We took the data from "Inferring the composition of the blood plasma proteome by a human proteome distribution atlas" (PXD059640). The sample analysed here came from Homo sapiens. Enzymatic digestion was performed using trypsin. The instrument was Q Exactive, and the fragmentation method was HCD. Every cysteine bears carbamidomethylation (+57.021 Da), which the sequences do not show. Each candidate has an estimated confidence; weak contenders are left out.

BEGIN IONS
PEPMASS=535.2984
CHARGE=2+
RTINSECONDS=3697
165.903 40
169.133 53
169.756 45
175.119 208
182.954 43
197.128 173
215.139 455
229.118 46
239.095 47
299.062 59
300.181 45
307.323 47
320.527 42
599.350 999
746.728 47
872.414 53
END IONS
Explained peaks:
175.12	y1 +R
599.35	y5
300.18	y5^2
229.12	b2 +LD
169.13	int VP-28
197.13	int VP
Proposed sequence: LDLEVVPER, 85%
Modified residues: none; Molecular formula: C47H80N12O16; Monoisotopic mass: 1068.5815 Da; Mass error: +0.7 ppm; Share of listed intensity explained: 63%; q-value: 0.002; Protein: Phagosome assembly factor 1 (PHAF1, Q9BSU1); Residues: 2-10; Protein's organism: Homo sapiens; Precursor neutral mass: 1068.582 Da